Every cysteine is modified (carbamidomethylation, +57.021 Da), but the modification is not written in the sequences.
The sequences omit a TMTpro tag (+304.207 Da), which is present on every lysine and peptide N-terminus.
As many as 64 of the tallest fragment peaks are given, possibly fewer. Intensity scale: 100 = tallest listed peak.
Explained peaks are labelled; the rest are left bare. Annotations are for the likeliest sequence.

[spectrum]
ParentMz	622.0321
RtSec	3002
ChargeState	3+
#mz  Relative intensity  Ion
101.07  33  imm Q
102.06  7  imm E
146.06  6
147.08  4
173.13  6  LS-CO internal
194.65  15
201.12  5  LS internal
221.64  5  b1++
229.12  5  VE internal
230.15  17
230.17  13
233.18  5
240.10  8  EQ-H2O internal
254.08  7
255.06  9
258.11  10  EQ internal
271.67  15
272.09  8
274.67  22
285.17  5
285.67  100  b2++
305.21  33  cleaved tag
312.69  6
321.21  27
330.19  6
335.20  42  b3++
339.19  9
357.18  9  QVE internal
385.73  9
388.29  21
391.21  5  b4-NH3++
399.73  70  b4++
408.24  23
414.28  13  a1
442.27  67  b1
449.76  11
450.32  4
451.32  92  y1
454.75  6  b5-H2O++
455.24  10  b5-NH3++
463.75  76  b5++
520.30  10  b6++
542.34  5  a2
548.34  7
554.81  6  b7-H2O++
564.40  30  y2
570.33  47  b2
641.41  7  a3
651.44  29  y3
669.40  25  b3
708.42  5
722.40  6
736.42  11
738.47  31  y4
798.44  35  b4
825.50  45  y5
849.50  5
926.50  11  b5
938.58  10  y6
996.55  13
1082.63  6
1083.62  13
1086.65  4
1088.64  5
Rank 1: HQVEQLSSSLK
Chance of being right: 0.99
Modifications: only the fixed ones | Molecular formula: C69[13C]14H140N18[15N]4O25 | Monoisotopic mass: 1863.0711 Da | Explained intensity: 74% | Backbone bonds with an ion: 10 of 10 | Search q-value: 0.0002 | Protein match: Nuclear mitotic apparatus protein 1 (NUMA1, Q14980) | Position in protein: 551-561 | Measured neutral mass: 1863.074 Da

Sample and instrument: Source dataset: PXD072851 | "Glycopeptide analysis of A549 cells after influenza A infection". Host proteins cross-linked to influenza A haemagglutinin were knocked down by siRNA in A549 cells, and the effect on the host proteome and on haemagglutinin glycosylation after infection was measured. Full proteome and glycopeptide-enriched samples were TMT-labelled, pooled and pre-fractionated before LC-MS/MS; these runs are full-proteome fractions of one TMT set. Recorded for this sample: organism: Homo sapiens; influenza A virus; strain: A549; material: cells; fraction: F13. The proteins had been digested by trypsin. Dissociation method: HCD.